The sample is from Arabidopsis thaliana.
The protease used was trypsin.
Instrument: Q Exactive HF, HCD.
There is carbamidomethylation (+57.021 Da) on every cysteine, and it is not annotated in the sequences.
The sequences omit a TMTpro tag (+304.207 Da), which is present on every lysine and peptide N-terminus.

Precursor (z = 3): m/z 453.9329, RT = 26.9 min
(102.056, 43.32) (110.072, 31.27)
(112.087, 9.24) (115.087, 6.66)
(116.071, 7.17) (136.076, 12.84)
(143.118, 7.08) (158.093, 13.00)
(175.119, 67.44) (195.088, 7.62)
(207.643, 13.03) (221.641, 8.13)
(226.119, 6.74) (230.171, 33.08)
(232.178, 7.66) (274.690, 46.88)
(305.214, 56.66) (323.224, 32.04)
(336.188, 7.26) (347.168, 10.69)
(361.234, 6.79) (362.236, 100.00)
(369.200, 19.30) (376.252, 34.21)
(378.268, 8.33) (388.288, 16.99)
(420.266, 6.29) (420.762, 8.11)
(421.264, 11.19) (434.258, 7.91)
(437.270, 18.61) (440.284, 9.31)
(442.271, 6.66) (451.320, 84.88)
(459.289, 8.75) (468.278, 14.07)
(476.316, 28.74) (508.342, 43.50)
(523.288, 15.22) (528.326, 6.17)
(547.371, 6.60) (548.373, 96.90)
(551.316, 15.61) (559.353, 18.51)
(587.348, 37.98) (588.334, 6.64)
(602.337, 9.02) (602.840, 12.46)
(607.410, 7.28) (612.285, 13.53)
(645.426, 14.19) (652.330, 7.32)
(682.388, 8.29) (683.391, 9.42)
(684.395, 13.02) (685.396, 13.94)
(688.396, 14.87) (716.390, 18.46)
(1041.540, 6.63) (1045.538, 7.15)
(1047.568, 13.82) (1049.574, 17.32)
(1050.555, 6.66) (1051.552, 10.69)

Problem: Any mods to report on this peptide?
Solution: Yes. Present: oxidation on M2.

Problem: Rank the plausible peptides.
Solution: AM(+15.99)ETVGK (very high)

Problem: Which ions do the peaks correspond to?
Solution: 102.056 = imm(E), 305.214 = whole tag, 376.252 = b1, 451.320 = y1, 459.289 = b2-CH4SO, 508.342 = y2, 523.288 = b2, 588.334 = b3-CH4SO, 607.410 = y3, 652.330 = b3

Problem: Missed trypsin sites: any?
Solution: It has none.

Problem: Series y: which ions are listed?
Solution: y1, y2 and y3.

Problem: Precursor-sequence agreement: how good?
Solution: Theoretical m/z 453.9314; mass error +3.2 ppm.

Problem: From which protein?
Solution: Chaperonin CPN60-like 1, mitochondrial (At2g33210, Q8L7B5), residues 196 to 202 (not unique: other genes encoding it, 3).